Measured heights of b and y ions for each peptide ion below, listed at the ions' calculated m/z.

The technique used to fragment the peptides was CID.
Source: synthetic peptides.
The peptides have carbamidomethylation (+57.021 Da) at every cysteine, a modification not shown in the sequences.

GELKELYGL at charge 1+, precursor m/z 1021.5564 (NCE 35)
833.440 : 100 b7
890.462 : 86 b8
670.377 : 34 b6
835.492 : 20 y7
557.293 : 13 b5
722.408 : 8 y6
428.250 : 4 b4

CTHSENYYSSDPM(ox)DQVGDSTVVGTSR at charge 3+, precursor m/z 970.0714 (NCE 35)
782.867 : 100 y15 2+
978.485 : 79 y10
1244.997 : 66 b22 2+
1344.480 : 57 b11
927.413 : 44 y18 2+
1195.463 : 42 b21 2+
519.289 : 40 y5
806.437 : 36 y8
1077.553 : 36 y11
916.330 : 34 b15 2+
1055.389 : 33 b8
420.220 : 31 y4
1051.889 : 16 b18 2+
921.464 : 14 y9
840.381 : 13 y16 2+
892.325 : 13 b7
1324.032 : 13 b24 2+
618.357 : 12 y6
719.405 : 12 y7
883.897 : 12 y17 2+
1095.405 : 11 b19 2+
1229.453 : 11 b10
1008.944 : 10 y19 2+
1145.929 : 9 b20 2+
1273.508 : 9 b23 2+
1367.548 : 9 b25 2+
1142.421 : 8 b9
1205.612 : 8 y12
852.301 : 7 b14 2+
994.375 : 7 b17 2+
615.219 : 6 b5
1147.498 : 6 y21 2+
1255.535 : 6 y23 2+
1320.639 : 6 y13
794.788 : 5 b13 2+
486.177 : 4 b4
729.262 : 4 b6
734.341 : 4 y14 2+
1564.727 : 4 y15
403.722 : 3 y8 2+
603.310 : 3 y12 2+
660.823 : 3 y13 2+
1212.019 : 3 y22 2+
1703.595 : 3 b14
360.206 : 2 y7 2+
528.198 : 2 b8 2+
571.714 : 2 b9 2+
672.743 : 2 b11 2+
721.270 : 2 b12 2+
1441.532 : 2 b12
1467.674 : 2 y14
1588.568 : 2 b13
363.199 : 1 y3
399.145 : 1 b3
1090.476 : 1 y20 2+
1679.754 : 1 y16

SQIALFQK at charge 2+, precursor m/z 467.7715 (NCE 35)
719.445 : 100 y6
606.361 : 69 y5
216.098 : 57 b2
329.182 : 25 b3
422.240 : 16 y3
535.324 : 16 y4
513.303 : 10 b5
400.219 : 8 b4
788.430 : 6 b7
660.372 : 3 b6
147.113 : 2 y1
275.171 : 2 y2
424.255 : 2 y7 2+

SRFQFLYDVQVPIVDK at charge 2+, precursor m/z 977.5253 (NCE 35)
1383.706 : 100 b11
571.345 : 51 y5
1057.510 : 46 b8
897.540 : 33 y8
1284.637 : 18 b10
942.483 : 17 b7
934.009 : 14 y15 2+
1156.579 : 11 b9
670.413 : 10 y6
846.959 : 10 b14 2+
1593.842 : 10 b13
1692.911 : 10 b14
904.473 : 9 b15 2+
1012.567 : 9 y9
779.420 : 8 b6
1175.631 : 7 y10
1288.715 : 7 y11
1807.938 : 7 b15
361.208 : 6 y3
797.425 : 6 b13 2+
798.472 : 6 y7
588.319 : 4 y10 2+
666.336 : 4 b5
692.356 : 4 b11 2+
782.424 : 4 y13 2+
855.959 : 4 y14 2+
578.793 : 3 b9 2+
718.395 : 3 y12 2+
740.883 : 3 b12 2+
1710.910 : 3 y14
474.292 : 2 y4
1435.783 : 2 y12
642.822 : 1 b10 2+
644.861 : 1 y11 2+

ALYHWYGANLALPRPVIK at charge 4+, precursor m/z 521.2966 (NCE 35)
633.353 : 100 y16 3+
624.893 : 6 y12 2+
447.300 : 5 y8 2+
671.330 : 5 b5
560.864 : 4 y10 2+
503.842 : 3 y9 2+
799.464 : 3 y14 2+
185.128 : 2 b2
417.700 : 2 b6 2+
596.382 : 2 y11 2+
481.730 : 1 b8 2+
578.998 : 1 y15 3+
595.293 : 1 b10 2+
706.425 : 1 y13 2+

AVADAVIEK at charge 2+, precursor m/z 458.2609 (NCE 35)
745.409 : 100 y7
171.113 : 23 b2
674.372 : 15 y6
389.239 : 8 y3
242.150 : 6 b3
357.177 : 6 b4
488.308 : 6 y4
527.282 : 6 b6
559.345 : 6 y5
640.366 : 6 b7
276.155 : 5 y2
373.208 : 5 y7 2+
422.742 : 5 y8 2+
428.214 : 5 b5
769.409 : 5 b8
147.113 : 4 y1

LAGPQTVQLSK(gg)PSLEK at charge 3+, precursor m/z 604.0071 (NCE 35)
813.446 : 100 y14 2+
573.324 : 38 y5
848.965 : 38 y15 2+
784.936 : 29 y13 2+
672.380 : 14 y11 2+
902.494 : 8 y7
451.751 : 7 y7 2+
508.293 : 7 y8 2+
795.436 : 7 b8
815.462 : 7 y6
185.128 : 5 b2
467.261 : 5 b5
572.322 : 5 y9 2+
621.856 : 5 y10 2+
667.377 : 5 b7
736.409 : 5 y12 2+
242.150 : 4 b3
408.235 : 4 y6 2+
832.454 : 4 b15 2+
1015.578 : 4 y8
1143.637 : 4 y9
389.239 : 3 y3
568.309 : 3 b6
908.520 : 3 b9
287.166 : 1 y5 2+
619.349 : 1 b11 2+
995.552 : 1 b10

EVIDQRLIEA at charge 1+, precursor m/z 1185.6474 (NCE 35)
729.425 : 100 y6
1056.605 : 17 y9
844.452 : 5 y7
457.229 : 2 b4
601.367 : 2 y5
585.288 : 1 b5
957.536 : 1 y8

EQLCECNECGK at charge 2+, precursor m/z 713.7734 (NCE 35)
896.324 : 100 y7
767.281 : 85 y6
585.223 : 81 y9 2+
1056.354 : 76 y8
528.681 : 51 y8 2+
607.250 : 47 y5
364.165 : 45 y3
1169.438 : 40 y9
493.208 : 24 y4
660.266 : 17 b5
258.108 : 10 b2
1063.382 : 10 b8
371.193 : 9 b3
1223.413 : 8 b9
531.223 : 6 b4
649.252 : 5 y10 2+
820.296 : 5 b6
204.134 : 4 y2
934.339 : 4 b7
1280.434 : 3 b10

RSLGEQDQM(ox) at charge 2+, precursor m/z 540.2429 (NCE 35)
914.433 : 100 b8
671.347 : 55 b6
786.374 : 55 b7
357.224 : 36 b3
409.139 : 36 y3
166.053 : 26 y1
723.261 : 23 y6
457.720 : 19 b8 2+
244.140 : 17 b2
294.112 : 17 y2
414.246 : 15 b4
836.345 : 13 y7
666.240 : 6 y5
393.691 : 4 b7 2+

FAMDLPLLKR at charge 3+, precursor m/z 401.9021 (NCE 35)
493.297 : 100 y8 2+
370.263 : 15 y6 2+
528.815 : 14 y9 2+
219.113 : 12 b2
427.777 : 12 y7 2+
529.382 : 12 y4
313.721 : 3 y5 2+
465.180 : 2 b4
626.435 : 2 y5
175.119 : 1 y1

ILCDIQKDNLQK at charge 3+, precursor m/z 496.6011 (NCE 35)
631.314 : 100 y10 2+
687.856 : 29 y11 2+
227.175 : 6 b2
551.299 : 4 y9 2+

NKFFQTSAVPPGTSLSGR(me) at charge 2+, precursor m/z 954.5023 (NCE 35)
885.479 : 100 y9
1023.526 : 62 b9
984.547 : 9 y10
924.457 : 7 b8
1142.616 : 5 y12
1243.664 : 5 y13
1055.584 : 4 y11
1371.723 : 3 y14
1518.791 : 3 y15
665.341 : 2 b5
691.373 : 2 y7
766.388 : 2 b6
788.426 : 2 y8
853.420 : 2 b7
1120.579 : 2 b10
1665.859 : 2 y16
537.282 : 1 b4
897.481 : 1 y17 2+

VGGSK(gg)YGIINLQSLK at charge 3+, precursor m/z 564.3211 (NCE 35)
702.414 : 100 y6
552.296 : 55 b10 2+
815.499 : 47 y7
876.457 : 45 b8
408.253 : 41 y7 2+
475.287 : 37 y4
796.444 : 37 y14 2+
588.372 : 32 y5
495.274 : 27 b9 2+
672.867 : 26 b12 2+
347.229 : 24 y3
608.838 : 24 b11 2+
767.933 : 21 y13 2+
438.732 : 20 b8 2+
543.289 : 17 b5
763.373 : 15 b7
706.352 : 10 b6
772.925 : 10 b14 2+
351.711 : 7 y6 2+
464.795 : 7 y8 2+
695.906 : 7 y11 2+
716.383 : 7 b13 2+
989.541 : 7 b9
493.306 : 5 y9 2+
260.197 : 4 y2
574.837 : 4 y10 2+
739.422 : 3 y12 2+
985.604 : 3 y9
301.151 : 2 b4
353.680 : 2 b6 2+
382.190 : 2 b7 2+
928.583 : 2 y8
1103.584 : 2 b10
214.119 : 1 b3
272.148 : 1 b5 2+